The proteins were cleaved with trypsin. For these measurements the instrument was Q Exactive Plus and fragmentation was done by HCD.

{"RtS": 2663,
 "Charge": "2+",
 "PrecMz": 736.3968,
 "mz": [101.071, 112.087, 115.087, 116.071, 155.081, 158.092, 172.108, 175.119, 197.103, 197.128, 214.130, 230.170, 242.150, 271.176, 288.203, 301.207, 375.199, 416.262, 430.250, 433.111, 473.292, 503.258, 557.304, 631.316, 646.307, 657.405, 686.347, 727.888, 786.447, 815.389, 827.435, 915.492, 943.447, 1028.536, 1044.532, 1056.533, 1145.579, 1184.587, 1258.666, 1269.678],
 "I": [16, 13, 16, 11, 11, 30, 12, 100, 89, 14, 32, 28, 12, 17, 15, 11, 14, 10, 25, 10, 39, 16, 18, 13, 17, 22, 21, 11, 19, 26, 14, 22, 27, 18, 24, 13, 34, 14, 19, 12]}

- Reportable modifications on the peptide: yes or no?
  No, none.

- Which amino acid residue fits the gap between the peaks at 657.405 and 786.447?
  It works out to 129.042, which fits glutamate (E) (residue mass 129.043).

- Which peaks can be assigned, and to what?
  y1 (175.12) | y2 (288.20) | y3 (416.26) | y5 (657.41) | y6 (786.45) | y7 (915.49) | y8 (1044.53) | y9 (1145.58) | y10 (1258.67) | b2 (214.13) | b5 (557.30) | b6 (686.35) | b7 (815.39) | b8 (943.45) | b9 (1056.53) | b10 (1184.59) | y1-NH3 (158.09) | y2-NH3 (271.18) | b2-NH3 (197.10) | a9 (1028.54) | p-NH3++ (727.89) | int(QL) (242.15) | Imm-Q (101.07) | Imm-R-NH3 (112.09)

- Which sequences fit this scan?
    GRITEEEQLQLR [99%]

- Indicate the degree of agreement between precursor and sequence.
  Calc. m/z 736.3968, error 0.0 ppm.

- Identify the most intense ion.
  The identity of the m/z 175.119 peak is y1: the last residue (R), charge 1+.

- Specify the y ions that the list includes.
  y1, y2, y3, y5, y6, y7, y8, y9 and y10.

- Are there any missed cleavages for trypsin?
  The count is 1, after R2.